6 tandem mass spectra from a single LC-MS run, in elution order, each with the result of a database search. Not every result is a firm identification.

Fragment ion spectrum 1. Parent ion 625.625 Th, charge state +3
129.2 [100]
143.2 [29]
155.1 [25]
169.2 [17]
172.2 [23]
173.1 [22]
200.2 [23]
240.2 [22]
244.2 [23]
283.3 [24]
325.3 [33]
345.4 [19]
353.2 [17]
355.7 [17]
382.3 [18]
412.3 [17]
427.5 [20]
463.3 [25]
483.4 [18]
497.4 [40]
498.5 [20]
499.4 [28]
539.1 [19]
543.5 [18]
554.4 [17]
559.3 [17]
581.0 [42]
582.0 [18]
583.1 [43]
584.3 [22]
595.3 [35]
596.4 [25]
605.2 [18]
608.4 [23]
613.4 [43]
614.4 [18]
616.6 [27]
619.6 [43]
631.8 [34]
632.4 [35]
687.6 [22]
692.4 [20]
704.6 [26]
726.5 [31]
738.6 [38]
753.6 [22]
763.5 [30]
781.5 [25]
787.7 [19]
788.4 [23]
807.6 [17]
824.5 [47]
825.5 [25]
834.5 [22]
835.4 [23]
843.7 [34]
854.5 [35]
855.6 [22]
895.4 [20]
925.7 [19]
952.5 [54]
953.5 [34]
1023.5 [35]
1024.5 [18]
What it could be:
* QAGIGGEPAAAGAGCS[+79.9663]PRPK, 0.85
Assigned peaks: 129.2 -> y1-H2O+; 172.2 -> a2+; 200.2 -> b2+; 240.2 -> b3-NH3+; 244.2 -> y2+; 353.2 -> b4-NH3+; 463.3 -> y10-H3PO4++; 497.4 -> y4+; 595.3 -> b7-H2O+; 613.4 -> b7+; 614.4 -> b7+ isotope; 619.6 -> precursor-H2O+++; 631.8 -> y13++; 692.4 -> b8-H2O+; 704.6 -> y16-H3PO4++; 726.5 -> y7-H3PO4+; 738.6 -> b17++; 753.6 -> y16++; 763.5 -> b9-H2O+; 781.5 -> b9+; 807.6 -> b18-H2O++; 824.5 -> y7+; 825.5 -> y7+ isotope; 834.5 -> b10-H2O+; 854.5 -> y9-H3PO4+; 855.6 -> y9-H3PO4+ isotope; 895.4 -> y8+; 952.5 -> y9+; 953.5 -> y9+ isotope; 1023.5 -> y10+; 1024.5 -> y10+ isotope

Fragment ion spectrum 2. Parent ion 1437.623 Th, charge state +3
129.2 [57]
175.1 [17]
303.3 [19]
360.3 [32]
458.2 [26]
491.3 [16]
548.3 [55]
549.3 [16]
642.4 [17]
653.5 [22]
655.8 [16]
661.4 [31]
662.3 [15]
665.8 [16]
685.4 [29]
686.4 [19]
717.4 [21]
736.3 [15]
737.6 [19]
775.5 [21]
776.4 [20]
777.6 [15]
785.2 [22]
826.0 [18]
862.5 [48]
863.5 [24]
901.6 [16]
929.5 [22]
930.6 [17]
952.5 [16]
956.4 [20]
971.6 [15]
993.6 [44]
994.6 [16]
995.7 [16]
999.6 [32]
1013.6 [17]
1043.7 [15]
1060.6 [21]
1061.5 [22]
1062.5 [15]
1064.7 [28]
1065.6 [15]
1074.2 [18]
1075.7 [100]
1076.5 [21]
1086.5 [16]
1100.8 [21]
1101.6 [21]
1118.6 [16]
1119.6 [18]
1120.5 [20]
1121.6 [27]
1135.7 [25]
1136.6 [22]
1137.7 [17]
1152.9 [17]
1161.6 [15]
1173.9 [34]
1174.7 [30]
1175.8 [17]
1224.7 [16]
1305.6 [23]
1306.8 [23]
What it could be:
* KVPGSSEPFMTQGQMPNSSMQDM(ox)YN(deam)QSPSGAMSNLGMGQR selected as M+1, 0.40
* KVPGSSEPFMTQGQMPNSSMQDM(ox)YNQ(deam)SPSGAMSNLGMGQR selected as M+1, 0.10
* KVPGSSEPFMTQGQMPNSSMQDM(ox)YNQSPSGAMSNLGMGQR selected as M+2, 0.10
* KVPGSSEPFMTQGQMPN(deam)SSMQDM(ox)YNQSPSGAMSNLGMGQR selected as M+1, 0.05
The 1 Da shift has two readings: isotope or deamidation.
Assigned peaks (top candidate): 175.1 -> y1+; 303.3 -> y2+; 360.3 -> y3+; 491.3 -> y4+; 548.3 -> y5+; 549.3 -> y5+ isotope; 653.5 -> y13++; 661.4 -> y6+; 662.3 -> y6+ isotope; 685.4 -> b7+; 775.5 -> y7+; 862.5 -> y8+; 863.5 -> y8+ isotope; 901.6 -> a9+; 929.5 -> b9+; 930.6 -> b9+ isotope; 952.5 -> b18++; 993.6 -> y9+; 994.6 -> y9+ isotope; 1060.6 -> b10+; 1061.5 -> b20++; 1064.7 -> y10+; 1065.6 -> y10+ isotope; 1121.6 -> y11+; 1161.6 -> b11+; 1305.6 -> y13+; 1306.8 -> y13+ isotope

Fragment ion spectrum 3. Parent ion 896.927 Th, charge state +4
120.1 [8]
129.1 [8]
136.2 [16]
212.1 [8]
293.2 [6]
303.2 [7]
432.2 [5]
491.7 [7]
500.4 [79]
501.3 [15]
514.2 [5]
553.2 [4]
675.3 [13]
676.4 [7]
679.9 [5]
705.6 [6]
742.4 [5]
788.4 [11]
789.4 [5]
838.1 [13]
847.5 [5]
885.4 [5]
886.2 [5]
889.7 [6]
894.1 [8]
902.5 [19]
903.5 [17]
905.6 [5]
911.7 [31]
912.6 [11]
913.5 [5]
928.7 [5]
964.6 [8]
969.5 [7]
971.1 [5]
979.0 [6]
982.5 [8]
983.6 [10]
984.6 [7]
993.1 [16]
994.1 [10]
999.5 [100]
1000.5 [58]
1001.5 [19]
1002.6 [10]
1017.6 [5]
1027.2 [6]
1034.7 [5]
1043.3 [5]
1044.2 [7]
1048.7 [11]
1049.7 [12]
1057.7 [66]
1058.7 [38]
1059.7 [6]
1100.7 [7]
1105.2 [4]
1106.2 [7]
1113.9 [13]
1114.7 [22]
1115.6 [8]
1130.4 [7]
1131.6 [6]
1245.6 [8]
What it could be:
* ADAQQNKFNKDQQSAFYEILN(deam)MPNLNEEQR, 0.25
* ADAQQNKFNKDQQSAFYEILNMPN(deam)LNEEQR, 0.10
Same sequence; the site is what is uncertain.
Assigned peaks (top candidate): 120.1 -> immonium F; 136.2 -> immonium Y; 303.2 -> y2+; 432.2 -> y3+; 500.4 -> y8++; 514.2 -> b5+; 675.3 -> y5+; 676.4 -> y5+ isotope; 679.9 -> y11++; 788.4 -> y6+; 789.4 -> y6+ isotope; 838.1 -> b15++; 902.5 -> y7+; 911.7 -> b16++; 982.5 -> y8-NH3+ or y16-H2O++; 993.1 -> b17++; 999.5 -> y8+; 1000.5 -> y8+ isotope; 1017.6 -> b9+; 1048.7 -> b18-H2O++; 1057.7 -> b18++; 1113.9 -> b19++; 1130.4 -> y9+; 1245.6 -> y10+

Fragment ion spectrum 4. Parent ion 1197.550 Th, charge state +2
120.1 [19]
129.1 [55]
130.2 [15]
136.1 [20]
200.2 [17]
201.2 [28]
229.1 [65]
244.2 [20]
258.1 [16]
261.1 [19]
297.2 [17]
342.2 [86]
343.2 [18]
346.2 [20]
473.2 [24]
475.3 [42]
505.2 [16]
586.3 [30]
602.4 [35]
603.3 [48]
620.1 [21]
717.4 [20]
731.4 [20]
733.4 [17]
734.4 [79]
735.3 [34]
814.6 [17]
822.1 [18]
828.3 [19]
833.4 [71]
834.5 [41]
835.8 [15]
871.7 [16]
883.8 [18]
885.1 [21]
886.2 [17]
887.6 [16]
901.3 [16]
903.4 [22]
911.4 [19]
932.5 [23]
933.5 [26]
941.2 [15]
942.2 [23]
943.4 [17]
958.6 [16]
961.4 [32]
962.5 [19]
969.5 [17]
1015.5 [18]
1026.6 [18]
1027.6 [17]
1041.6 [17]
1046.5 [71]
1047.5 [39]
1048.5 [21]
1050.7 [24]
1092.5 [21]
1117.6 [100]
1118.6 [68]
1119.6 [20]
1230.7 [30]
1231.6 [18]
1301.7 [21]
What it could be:
* DLLMEEDDMALAN(deam)VVMQEAQK, 0.50
* DLLMEEDDMALANVVMQEAQK selected as M+1, 0.40
The 1 Da shift has two readings: isotope or deamidation.
Assigned peaks (top candidate): 129.1 -> y1-H2O+; 201.2 -> a2+; 229.1 -> b2+; 258.1 -> y2-NH3+; 342.2 -> b3+; 346.2 -> y3+; 473.2 -> b4+; 475.3 -> y4+; 586.3 -> y5-NH3+; 602.4 -> b5+; 603.3 -> y5+; 717.4 -> y6-NH3+ or y13++; 731.4 -> b6+; 734.4 -> y6+; 735.3 -> y6+ isotope; 828.3 -> b7-H2O+; 833.4 -> y7+; 834.5 -> y7+ isotope; 932.5 -> y8+; 961.4 -> b8+; 962.5 -> b8+ isotope; 1092.5 -> b9+; 1118.6 -> y10+; 1119.6 -> y10+ isotope; 1231.6 -> y11+

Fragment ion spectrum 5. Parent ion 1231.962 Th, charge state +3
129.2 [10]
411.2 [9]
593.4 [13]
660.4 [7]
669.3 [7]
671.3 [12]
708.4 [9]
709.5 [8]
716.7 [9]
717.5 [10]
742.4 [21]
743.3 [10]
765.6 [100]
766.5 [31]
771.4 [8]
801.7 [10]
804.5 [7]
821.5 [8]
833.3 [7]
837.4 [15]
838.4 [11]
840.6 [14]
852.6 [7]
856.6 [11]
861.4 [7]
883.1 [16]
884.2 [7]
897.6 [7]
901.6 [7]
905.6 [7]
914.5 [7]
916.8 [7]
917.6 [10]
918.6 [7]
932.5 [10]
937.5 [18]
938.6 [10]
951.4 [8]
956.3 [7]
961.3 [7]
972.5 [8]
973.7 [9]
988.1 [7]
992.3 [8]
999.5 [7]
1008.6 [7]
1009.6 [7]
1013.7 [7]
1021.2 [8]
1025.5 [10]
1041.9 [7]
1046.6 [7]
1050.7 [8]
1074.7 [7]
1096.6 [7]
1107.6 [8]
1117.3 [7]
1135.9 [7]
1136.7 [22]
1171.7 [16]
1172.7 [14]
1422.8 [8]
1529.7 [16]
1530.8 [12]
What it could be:
* VNKDFGSIFSTLLPGAN(deam)AM(ox)LAPPEGQTVLDGLEFK, 0.50
* VNKDFGSIFSTLLPGANAM(ox)LAPPEGQ(deam)TVLDGLEFK, 0.20
Same sequence; the site is what is uncertain.
Assigned peaks (top candidate): 129.2 -> y1-H2O+; 411.2 -> y7++; 593.4 -> y5+; 708.4 -> y6+; 765.6 -> y14++; 804.5 -> y7-NH3+; 821.5 -> y7+; 861.4 -> b8+; 917.6 -> b18++; 1008.6 -> b9+; 1050.7 -> y20-H2O++; 1136.7 -> y22++; 1422.8 -> b13+; 1529.7 -> y14+; 1530.8 -> y14+ isotope

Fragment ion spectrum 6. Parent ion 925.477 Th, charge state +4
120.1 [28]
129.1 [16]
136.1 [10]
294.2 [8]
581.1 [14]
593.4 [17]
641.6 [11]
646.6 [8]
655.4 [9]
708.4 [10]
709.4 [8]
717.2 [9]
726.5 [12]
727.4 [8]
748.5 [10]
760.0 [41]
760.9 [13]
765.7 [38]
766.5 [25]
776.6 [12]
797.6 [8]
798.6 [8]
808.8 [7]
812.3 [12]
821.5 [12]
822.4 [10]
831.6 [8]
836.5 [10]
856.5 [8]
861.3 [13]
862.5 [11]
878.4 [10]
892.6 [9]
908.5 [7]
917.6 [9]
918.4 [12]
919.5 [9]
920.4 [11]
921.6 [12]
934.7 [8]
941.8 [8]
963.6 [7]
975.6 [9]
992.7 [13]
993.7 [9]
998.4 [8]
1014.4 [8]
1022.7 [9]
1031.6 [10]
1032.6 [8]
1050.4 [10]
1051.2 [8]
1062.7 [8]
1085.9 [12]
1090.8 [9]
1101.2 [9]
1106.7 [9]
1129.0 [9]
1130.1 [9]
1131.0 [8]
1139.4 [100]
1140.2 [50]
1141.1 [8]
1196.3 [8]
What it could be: no peptide assigned

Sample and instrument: The sample originates from Homo sapiens. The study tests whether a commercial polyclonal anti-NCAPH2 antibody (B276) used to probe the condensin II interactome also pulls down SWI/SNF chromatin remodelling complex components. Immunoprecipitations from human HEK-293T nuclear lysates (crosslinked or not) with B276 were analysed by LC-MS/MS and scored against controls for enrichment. Protein cleavage by trypsin. Fragmentation mode: HCD. Fragment masses are of low resolution, good to about 0.5 m/z.